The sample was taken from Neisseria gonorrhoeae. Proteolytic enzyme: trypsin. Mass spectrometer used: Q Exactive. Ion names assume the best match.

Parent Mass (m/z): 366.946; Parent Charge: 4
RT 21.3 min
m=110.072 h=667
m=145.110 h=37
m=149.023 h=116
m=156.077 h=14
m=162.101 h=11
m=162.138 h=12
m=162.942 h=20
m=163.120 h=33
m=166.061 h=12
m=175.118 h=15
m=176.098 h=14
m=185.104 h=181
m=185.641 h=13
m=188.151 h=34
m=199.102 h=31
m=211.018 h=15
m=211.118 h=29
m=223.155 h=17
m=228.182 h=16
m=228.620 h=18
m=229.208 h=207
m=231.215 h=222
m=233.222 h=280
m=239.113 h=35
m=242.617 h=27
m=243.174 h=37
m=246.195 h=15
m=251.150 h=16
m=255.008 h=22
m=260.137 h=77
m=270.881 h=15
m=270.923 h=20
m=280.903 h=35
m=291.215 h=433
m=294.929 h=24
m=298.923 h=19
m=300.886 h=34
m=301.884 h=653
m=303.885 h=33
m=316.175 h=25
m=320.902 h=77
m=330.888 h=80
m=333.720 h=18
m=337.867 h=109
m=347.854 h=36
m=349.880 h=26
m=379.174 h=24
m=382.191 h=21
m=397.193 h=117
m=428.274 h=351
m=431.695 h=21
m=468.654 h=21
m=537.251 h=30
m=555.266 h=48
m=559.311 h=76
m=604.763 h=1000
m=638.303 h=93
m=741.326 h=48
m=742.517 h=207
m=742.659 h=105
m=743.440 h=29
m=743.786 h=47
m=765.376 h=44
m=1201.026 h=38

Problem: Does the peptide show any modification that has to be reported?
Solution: Modified: yes (an iTRAQ 4-plex tag on the N-terminus, deamidation on N1 and an iTRAQ 4-plex tag on K10).

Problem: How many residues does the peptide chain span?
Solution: The peptide is 10 residues long.

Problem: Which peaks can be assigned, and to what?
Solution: 291.215 (y1 +K(itraq4)), 428.274 (y2 +H), 559.311 (y3 +M), 260.137 (b1 +(itraq4)-N(deam)), 397.193 (b2 +H), 199.102 (b2 2+), 242.617 (b3 2+ +S), 555.266 (b4 +A), 537.251 (b4-H2O), 638.303 (b5-H2O), 382.191 (int. HLM), 110.072 (immonium H), 145.110 (intact tag)

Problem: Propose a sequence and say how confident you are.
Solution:
1) (itraq4)-N(deam)HSATHLMHK(itraq4) [high]

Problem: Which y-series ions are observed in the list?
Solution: y1, y2 and y3.

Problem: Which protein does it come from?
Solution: Alanine--tRNA ligase (alaS, Q5F7C4), residues 561 to 570.

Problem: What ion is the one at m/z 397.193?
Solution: The peak at m/z 397.193 is the ion b2, which here means the first 2 residues (NH), charge 1+.

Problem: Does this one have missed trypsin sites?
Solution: No site was missed.